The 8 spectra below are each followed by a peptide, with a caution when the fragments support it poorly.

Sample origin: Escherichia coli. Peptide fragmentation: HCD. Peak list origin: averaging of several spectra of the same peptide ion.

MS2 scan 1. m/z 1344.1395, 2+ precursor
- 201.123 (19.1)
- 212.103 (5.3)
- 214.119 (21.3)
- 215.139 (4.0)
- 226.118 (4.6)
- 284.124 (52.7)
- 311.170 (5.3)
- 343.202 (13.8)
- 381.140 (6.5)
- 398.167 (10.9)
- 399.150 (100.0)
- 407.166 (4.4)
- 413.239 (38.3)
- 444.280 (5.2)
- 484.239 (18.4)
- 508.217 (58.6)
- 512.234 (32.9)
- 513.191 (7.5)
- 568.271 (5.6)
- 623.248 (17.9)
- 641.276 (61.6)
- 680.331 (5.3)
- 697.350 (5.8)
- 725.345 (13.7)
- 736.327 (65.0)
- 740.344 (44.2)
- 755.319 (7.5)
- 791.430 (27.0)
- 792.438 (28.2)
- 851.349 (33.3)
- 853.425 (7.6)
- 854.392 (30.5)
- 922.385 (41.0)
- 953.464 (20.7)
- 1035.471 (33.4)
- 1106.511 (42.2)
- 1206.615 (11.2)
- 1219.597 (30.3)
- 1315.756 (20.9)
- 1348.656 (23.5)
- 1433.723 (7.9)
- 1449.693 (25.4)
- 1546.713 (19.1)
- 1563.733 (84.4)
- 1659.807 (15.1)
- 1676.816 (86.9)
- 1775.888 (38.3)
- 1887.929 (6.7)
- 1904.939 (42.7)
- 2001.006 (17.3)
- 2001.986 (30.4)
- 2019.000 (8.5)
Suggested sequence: VNPADDIEVINTELALADLDTC(+57.02)ER(+0.98) (tentative, 50%); or VNPADDIEVIN(+0.98)TELALADLDTC(+57.02)ER (doubtful, 5%); or anything else (tentative, 45%)
Positional isomers that this scan does not fully resolve.
What each peak is for the leading candidate: [(214.119, "b2"), (311.170, "b3"), (725.345, "b7"), (854.392, "b8"), (953.464, "b9"), (697.350, "a7")]

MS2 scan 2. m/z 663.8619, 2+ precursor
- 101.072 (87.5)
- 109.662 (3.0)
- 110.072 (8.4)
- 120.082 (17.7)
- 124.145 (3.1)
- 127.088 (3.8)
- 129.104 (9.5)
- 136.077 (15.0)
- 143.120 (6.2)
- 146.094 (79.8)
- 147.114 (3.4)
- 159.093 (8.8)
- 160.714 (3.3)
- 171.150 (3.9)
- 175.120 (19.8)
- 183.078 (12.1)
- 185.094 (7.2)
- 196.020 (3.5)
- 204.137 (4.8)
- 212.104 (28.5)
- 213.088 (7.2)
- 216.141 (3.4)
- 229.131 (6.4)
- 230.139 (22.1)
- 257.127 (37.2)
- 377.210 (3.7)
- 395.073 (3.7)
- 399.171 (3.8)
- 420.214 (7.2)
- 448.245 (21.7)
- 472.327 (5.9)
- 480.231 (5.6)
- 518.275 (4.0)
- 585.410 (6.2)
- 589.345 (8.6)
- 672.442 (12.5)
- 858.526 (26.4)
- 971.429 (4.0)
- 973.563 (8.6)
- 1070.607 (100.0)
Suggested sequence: (+57.02)-AQPDWSIALLR (confident, 99%)
What each peak is: [(175.120, "y1"), (472.327, "y4"), (585.410, "y5"), (672.442, "y6"), (858.526, "y7"), (973.563, "y8"), (1070.607, "y9"), (257.127, "b2"), (101.072, "a1"), (229.131, "a2"), (185.094, "internal-PD-28"), (213.088, "internal-PD"), (399.171, "internal-PDW"), (159.093, "imm(W)")]

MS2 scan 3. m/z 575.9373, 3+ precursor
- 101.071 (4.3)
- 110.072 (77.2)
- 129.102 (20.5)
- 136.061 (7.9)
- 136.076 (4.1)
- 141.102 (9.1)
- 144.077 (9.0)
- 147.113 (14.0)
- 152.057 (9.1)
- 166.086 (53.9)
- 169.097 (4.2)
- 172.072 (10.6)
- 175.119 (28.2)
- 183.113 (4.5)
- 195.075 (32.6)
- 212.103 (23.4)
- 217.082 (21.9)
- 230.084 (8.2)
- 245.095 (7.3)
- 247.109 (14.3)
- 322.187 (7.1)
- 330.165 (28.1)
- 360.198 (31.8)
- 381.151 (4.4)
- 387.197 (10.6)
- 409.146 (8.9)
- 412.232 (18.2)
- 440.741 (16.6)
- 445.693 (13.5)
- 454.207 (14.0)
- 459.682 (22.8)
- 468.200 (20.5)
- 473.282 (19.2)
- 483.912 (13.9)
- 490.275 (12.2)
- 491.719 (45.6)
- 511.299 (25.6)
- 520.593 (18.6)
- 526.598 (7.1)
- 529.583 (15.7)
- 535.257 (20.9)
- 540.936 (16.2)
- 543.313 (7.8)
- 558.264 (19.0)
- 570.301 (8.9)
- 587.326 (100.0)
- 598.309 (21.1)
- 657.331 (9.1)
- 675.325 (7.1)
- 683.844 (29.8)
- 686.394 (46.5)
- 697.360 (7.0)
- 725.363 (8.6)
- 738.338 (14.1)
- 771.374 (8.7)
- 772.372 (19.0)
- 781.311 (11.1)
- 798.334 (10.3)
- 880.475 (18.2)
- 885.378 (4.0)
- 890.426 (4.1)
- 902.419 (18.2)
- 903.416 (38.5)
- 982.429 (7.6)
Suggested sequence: (+100.02)-QMGNSEVGHVNLGAGR (confident, 99%)
What each peak is: [(175.119, "y1"), (360.198, "y4"), (473.282, "y5"), (587.326, "y6"), (686.394, "y7"), (412.232, "y8^2+"), (880.475, "y9"), (440.741, "y9^2+"), (490.275, "y10^2+"), (598.309, "y12^2+"), (683.844, "y14^2+"), (570.301, "y6-17"), (675.325, "y14-17^2+"), (101.071, "imm(Q)"), (110.072, "imm(H)")]

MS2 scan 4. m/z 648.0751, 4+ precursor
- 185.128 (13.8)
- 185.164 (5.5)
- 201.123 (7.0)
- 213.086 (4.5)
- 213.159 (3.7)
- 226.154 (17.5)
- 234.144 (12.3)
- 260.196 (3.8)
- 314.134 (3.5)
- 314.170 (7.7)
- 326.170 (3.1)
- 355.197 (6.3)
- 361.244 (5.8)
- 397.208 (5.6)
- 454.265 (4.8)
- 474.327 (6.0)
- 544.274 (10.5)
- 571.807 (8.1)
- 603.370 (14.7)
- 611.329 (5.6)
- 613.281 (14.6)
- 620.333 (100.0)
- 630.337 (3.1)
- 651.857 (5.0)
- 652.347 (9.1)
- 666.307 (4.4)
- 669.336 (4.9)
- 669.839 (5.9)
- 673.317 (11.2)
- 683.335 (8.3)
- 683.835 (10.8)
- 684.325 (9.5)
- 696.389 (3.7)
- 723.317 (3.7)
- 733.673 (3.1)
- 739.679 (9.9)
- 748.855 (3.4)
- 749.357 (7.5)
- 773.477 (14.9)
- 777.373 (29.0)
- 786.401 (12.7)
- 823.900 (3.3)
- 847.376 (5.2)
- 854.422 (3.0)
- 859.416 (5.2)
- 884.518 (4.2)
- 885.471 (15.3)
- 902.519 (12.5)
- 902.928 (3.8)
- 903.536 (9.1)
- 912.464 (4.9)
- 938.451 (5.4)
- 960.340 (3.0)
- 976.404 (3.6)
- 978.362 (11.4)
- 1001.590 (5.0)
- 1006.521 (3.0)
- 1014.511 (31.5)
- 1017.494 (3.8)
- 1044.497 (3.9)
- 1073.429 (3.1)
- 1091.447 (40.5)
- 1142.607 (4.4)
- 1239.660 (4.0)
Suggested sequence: ALEVADKANPDM(+43.99)SAMVEGIELTLK (fairly confident, 90%)
What each peak is: [(260.196, "y2"), (361.244, "y3"), (474.327, "y4"), (603.370, "y5"), (773.477, "y7"), (902.519, "y8"), (1001.590, "y9"), (185.128, "b2"), (314.170, "b3"), (1044.497, "y19-18^2+"), (355.197, "b7-18^2+"), (903.536, "y8 isotope")]

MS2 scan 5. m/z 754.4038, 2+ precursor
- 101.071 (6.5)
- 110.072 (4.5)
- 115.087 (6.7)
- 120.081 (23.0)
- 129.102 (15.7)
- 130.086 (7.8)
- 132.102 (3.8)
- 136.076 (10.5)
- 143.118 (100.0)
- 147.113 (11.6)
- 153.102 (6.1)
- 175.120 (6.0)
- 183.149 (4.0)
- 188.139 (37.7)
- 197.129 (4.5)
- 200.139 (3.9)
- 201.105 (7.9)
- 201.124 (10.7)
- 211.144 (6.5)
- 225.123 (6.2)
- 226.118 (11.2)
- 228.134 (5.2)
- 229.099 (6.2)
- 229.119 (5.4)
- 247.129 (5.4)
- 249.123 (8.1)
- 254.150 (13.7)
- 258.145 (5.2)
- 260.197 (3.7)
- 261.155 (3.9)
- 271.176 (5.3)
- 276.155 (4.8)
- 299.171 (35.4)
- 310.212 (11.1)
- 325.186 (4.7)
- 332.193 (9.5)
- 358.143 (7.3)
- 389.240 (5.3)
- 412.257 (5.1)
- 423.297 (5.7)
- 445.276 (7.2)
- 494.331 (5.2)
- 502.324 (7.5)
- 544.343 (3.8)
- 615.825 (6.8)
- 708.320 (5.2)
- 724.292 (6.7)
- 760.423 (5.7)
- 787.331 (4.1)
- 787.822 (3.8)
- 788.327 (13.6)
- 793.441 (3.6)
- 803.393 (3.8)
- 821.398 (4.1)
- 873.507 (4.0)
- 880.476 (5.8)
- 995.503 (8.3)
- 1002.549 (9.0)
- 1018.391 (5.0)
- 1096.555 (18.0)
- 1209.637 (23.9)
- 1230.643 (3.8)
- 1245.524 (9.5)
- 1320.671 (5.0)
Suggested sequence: (+57.02)-LQLTDSYQLLEK (confident, 99%)
What each peak is: [(147.113, "y1"), (276.155, "y2"), (389.240, "y3"), (502.324, "y4"), (793.441, "y6"), (880.476, "y7"), (995.503, "y8"), (1096.555, "y9"), (1209.637, "y10"), (299.171, "b2"), (412.257, "b3"), (129.102, "y1-18"), (130.086, "y1-17"), (258.145, "y2-18"), (1320.671, "y11-17"), (143.118, "a1"), (271.176, "a2"), (101.071, "imm(Q)"), (136.076, "imm(Y)")]

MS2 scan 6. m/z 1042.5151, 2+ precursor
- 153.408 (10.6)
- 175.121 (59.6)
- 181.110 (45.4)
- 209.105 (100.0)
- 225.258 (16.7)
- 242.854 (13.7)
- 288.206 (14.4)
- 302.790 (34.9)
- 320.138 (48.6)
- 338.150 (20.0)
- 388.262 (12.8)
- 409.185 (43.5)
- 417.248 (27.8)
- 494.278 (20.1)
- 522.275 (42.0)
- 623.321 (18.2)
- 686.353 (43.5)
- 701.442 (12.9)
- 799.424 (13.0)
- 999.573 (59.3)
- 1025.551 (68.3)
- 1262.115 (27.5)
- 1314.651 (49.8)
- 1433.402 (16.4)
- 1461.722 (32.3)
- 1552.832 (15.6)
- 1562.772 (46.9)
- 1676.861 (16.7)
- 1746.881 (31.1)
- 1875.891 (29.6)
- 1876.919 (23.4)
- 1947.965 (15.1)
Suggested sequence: HAEALS(+14.02)FGLNC(+57.02)ALGPDELR (confident, 99%)
What each peak is: [(175.121, "y1"), (288.206, "y2"), (417.248, "y3"), (686.353, "y6"), (799.424, "y7"), (1314.651, "y12"), (1461.722, "y13"), (1562.772, "y14"), (1746.881, "y16"), (209.105, "b2"), (338.150, "b3"), (409.185, "b4"), (522.275, "b5"), (623.321, "b6"), (320.138, "b3-18"), (181.110, "a2"), (494.278, "a5")]

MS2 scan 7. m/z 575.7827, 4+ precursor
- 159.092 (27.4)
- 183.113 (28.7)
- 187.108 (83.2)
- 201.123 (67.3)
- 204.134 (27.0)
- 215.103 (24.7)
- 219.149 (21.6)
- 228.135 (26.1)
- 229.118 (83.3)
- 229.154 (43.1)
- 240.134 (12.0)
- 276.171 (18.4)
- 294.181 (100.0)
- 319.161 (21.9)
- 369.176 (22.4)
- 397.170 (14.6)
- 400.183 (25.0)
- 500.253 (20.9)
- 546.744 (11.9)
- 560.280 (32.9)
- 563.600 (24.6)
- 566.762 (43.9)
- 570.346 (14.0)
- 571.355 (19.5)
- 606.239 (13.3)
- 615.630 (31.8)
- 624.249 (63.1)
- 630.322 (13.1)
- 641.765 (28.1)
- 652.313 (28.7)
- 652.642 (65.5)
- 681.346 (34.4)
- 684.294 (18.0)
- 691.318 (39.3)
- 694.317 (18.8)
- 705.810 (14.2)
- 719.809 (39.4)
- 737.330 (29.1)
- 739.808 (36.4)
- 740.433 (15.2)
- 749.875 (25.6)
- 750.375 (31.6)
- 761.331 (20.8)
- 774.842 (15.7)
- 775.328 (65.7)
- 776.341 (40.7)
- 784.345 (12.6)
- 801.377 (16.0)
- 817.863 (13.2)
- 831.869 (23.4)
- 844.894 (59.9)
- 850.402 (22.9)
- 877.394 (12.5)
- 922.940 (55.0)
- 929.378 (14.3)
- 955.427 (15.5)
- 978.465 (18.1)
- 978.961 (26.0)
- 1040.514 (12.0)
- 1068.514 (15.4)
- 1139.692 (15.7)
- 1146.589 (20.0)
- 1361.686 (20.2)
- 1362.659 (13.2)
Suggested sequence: IDVQGVSCHGSAPERGDNAIFK (fairly confident, 90%)
What each peak is: [(294.181, "y2"), (204.134, "y3^2+"), (1146.589, "y10"), (1361.686, "y13"), (681.346, "y13^2+"), (749.875, "y14^2+"), (500.253, "y14^3+"), (801.377, "y15^2+"), (844.894, "y16^2+"), (563.600, "y16^3+"), (922.940, "y18^2+"), (615.630, "y18^3+"), (229.118, "b2"), (276.171, "y2-18"), (201.123, "a2"), (400.183, "internal-DVQG"), (750.375, "y14^2+ isotope")]

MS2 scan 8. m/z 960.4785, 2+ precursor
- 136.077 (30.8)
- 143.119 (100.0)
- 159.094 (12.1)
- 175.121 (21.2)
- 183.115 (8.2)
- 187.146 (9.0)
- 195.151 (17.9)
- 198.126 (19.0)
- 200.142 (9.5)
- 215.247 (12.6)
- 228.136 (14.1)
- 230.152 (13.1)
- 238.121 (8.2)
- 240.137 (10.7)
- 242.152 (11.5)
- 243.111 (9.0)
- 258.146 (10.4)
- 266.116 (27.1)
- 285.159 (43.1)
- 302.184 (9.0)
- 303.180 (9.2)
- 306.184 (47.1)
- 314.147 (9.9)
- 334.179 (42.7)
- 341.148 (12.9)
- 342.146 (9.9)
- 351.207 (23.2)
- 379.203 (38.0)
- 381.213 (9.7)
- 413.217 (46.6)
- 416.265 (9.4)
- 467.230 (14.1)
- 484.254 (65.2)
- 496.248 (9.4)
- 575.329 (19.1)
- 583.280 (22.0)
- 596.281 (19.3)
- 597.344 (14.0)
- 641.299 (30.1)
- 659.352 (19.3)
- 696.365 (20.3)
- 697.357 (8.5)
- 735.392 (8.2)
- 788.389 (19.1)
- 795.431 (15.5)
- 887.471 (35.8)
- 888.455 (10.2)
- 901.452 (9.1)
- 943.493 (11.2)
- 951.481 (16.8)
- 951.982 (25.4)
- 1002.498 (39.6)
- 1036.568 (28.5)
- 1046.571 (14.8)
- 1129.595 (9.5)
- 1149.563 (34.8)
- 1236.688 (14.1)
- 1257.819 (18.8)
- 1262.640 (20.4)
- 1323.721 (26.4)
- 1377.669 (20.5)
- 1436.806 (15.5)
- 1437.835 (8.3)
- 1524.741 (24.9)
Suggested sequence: (+57.02)-QPIFDLFDVENEIQR (confident, 99%)
What each peak is: [(175.121, "y1"), (303.180, "y2"), (416.265, "y3"), (659.352, "y5"), (788.389, "y6"), (887.471, "y7"), (1002.498, "y8"), (1149.563, "y9"), (1262.640, "y10"), (1377.669, "y11"), (1524.741, "y12"), (266.116, "b2-17"), (379.203, "b3-17"), (641.299, "b5-17"), (901.452, "b7-17"), (951.481, "precursor-18^2+"), (951.982, "precursor-17^2+")]